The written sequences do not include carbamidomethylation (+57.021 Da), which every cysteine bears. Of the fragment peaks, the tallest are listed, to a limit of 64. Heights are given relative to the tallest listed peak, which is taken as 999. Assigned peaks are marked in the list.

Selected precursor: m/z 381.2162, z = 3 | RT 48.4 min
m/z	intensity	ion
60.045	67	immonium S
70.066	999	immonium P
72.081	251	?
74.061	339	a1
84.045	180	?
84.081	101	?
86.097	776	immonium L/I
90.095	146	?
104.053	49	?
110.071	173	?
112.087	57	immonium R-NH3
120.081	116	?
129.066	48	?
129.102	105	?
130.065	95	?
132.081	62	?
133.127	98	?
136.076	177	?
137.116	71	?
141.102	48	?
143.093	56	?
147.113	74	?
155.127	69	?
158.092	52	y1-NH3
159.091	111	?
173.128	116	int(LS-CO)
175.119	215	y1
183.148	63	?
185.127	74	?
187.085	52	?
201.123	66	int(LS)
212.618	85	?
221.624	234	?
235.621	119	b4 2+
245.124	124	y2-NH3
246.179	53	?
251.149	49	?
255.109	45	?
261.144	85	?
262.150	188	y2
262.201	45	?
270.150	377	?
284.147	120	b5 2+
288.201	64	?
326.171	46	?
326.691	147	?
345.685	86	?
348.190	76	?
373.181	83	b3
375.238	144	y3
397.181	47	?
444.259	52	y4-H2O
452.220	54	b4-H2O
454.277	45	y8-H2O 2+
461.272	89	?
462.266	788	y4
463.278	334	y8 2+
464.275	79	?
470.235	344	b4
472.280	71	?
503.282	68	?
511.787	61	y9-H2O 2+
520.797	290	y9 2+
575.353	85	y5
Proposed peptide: TN[+0.9840]RPPLSLSR
Confidence in the match: 99%
PTMs: deamidation on N2; Chemical formula: C48H84N16O16; Monoisotopic mass: 1140.6251 Da; Precursor mass error: +1.4 ppm; Share of listed intensity explained: 58%; Protein: Large ribosomal subunit protein eL18 (RPL18, Q07020); Position in protein: 56-65; Species: Homo sapiens; Order taken from the database: none

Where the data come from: organism=Homo sapiens. The sample: strain: U2OS; material: cells; extract: cytosolic fraction; method: SILAC labelling, Q Exactive. Protease used: trypsin. Fragment ions were generated by HCD.